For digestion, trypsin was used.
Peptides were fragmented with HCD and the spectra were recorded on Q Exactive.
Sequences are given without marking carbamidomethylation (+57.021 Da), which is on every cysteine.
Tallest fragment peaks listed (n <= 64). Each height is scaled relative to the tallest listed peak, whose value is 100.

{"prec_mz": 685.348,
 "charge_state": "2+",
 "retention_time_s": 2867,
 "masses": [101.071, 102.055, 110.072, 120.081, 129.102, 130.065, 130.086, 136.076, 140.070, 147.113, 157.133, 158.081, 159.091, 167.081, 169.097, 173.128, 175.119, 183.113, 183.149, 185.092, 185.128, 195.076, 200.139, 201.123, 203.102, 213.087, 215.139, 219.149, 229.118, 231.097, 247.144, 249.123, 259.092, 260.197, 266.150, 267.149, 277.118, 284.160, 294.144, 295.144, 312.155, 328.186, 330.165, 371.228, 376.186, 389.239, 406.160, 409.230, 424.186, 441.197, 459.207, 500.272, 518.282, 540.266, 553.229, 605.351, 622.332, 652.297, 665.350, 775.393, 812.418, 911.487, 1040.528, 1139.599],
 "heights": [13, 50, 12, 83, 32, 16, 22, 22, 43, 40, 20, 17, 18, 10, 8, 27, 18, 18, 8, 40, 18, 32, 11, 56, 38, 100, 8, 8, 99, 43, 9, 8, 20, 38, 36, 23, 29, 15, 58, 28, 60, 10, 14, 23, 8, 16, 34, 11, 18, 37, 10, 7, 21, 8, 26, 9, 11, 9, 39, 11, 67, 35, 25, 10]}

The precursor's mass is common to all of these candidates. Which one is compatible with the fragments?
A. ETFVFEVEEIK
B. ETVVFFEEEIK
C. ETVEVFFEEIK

C (ETVEVFFEEIK). Looking at matched b and y ions, we get 6 for A, 8 for B and 12 for C.

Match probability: 99%
Interpreted peaks:
213.09 b(2)-H2O
229.12 int VE
120.08 immonium F
812.42 y(6)
312.16 b(3)-H2O
201.12 int TV
102.06 a(1)
231.10 b(2)
147.11 y(1)
665.35 y(5)
203.10 a(2)
260.20 y(2)
441.20 b(4)-H2O
911.49 y(7)
406.16 int FEE
129.10 y(1)-H2O
277.12 int FE
295.14 int FF
173.13 int TV-CO
553.23 int FFEE
1040.53 y(8)
267.15 int FF-CO
371.23 y(3)-H2O
130.09 y(1)-NH3
518.28 y(4)
259.09 int EE
183.11 int TV-H2O
424.19 int FFE
389.24 y(3)
330.17 b(3)
328.19 int VEV
459.21 b(4)
1139.60 y(9)
247.14 int VF
376.19 int EVF
219.15 int VF-CO
249.12 int FE-CO
540.27 b(5)-H2O
500.27 y(4)-H2O